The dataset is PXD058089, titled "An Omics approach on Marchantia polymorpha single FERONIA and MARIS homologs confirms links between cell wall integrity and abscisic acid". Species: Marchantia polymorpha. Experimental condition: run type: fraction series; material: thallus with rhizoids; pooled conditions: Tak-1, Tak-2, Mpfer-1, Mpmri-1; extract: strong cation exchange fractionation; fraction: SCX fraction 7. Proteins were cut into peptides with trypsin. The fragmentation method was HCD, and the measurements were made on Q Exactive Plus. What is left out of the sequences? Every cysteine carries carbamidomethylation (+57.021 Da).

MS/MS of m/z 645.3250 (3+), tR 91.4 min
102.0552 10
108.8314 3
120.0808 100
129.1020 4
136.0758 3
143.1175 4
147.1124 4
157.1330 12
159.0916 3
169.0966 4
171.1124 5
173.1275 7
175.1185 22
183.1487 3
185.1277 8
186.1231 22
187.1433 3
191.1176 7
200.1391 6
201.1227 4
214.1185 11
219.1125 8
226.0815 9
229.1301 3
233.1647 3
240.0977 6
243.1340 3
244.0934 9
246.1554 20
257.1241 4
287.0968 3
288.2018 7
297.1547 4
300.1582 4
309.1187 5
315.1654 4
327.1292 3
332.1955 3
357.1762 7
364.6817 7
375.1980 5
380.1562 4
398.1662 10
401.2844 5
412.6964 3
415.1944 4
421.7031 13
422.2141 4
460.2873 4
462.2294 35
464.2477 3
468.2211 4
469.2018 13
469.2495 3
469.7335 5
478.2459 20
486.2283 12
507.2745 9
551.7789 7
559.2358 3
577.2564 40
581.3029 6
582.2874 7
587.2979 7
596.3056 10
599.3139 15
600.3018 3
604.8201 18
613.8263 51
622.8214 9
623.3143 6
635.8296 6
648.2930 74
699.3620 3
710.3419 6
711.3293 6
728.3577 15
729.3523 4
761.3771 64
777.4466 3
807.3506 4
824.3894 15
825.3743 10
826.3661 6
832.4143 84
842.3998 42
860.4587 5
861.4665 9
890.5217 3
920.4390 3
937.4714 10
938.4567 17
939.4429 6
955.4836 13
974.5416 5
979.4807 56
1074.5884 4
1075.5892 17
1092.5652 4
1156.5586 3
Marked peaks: imm E (102.0552), imm F (120.0808), int AL-CO (157.1330), y1 (175.1185), int AL (185.1277), int FA-CO (191.1176), int FA (219.1125), int EN-H2O (226.0815), a2 (229.1301), b2-NH3 (240.0977), int LE (243.1340), int EN (244.0934), y2 (246.1554), b2 (257.1241), b3-NH3 (327.1292), int LFA (332.1955), int LEN (357.1762), y3 (375.1980), b4-NH3 (398.1662), b4 (415.1944), y4 (462.2294), b5-H2O (468.2211), b5-NH3 (469.2018), b5 (486.2283), y5 (577.2564), b6-H2O (581.3029), b6-NH3 (582.2874), b6 (599.3139), y6 (648.2930), b7-H2O (710.3419), b7-NH3 (711.3293), b7 (728.3577), y7 (761.3771), b8-H2O (824.3894), b8-NH3 (825.3743), y8 (832.4143), b8 (842.3998), b9-H2O (937.4714), b9-NH3 (938.4567), b9 (955.4836), y9 (979.4807), y10 (1092.5652), b11-NH3 (1156.5586)
Ranking: {"QQSAALENLFAIADSEAR": 0.99}
Modifications: none; Molecular formula: C82H132N24O30; Calculated monoisotopic mass: 1932.9541 Da; Mass error: -0.5 ppm; Share of listed intensity explained: 67%; Measured neutral mass: 1932.953 Da; Stretches of unproven order: S3-A4